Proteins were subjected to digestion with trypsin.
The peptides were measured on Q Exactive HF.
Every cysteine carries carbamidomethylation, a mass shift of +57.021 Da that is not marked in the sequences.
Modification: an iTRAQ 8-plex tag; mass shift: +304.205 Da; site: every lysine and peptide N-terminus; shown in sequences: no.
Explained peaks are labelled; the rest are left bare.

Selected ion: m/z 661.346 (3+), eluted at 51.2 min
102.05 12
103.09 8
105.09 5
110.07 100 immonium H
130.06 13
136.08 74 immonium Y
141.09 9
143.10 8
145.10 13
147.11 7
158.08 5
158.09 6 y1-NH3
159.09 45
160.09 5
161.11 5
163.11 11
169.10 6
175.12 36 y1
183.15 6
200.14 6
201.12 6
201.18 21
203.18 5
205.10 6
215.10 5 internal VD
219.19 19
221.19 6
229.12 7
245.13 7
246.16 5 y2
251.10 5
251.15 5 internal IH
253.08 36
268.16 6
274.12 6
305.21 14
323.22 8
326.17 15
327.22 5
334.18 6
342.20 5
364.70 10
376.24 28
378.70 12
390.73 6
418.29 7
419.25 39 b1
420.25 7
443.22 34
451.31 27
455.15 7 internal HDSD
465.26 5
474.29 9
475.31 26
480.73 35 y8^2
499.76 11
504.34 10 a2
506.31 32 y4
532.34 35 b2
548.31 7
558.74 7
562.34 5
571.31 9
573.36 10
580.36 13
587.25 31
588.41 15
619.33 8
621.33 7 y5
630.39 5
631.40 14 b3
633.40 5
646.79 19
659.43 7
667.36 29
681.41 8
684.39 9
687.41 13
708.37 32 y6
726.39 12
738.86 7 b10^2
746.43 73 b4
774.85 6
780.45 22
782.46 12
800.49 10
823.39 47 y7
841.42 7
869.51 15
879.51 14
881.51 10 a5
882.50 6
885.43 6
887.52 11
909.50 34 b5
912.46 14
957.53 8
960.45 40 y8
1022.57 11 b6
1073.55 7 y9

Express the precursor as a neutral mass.
With 1.00728 as the proton mass, (m/z − 1.00728) × 3 = 1981.016 Da.

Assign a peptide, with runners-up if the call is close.
NLVDYIHDSDFLAR (very strong, 99%)

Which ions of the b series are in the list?
b1, b2, b3, b4, b5, b6 and b10.

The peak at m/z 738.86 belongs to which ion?
That's b10^2 at m/z 738.86, in other words the first 10 residues (NLVDYIHDSD), charge 2+.

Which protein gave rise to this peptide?
Mutant C-type lectin (C7M84_015419, A0A423U9P3), residues 99 to 112.

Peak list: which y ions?
y1, y2, y4, y5, y6, y7, y8 and y9.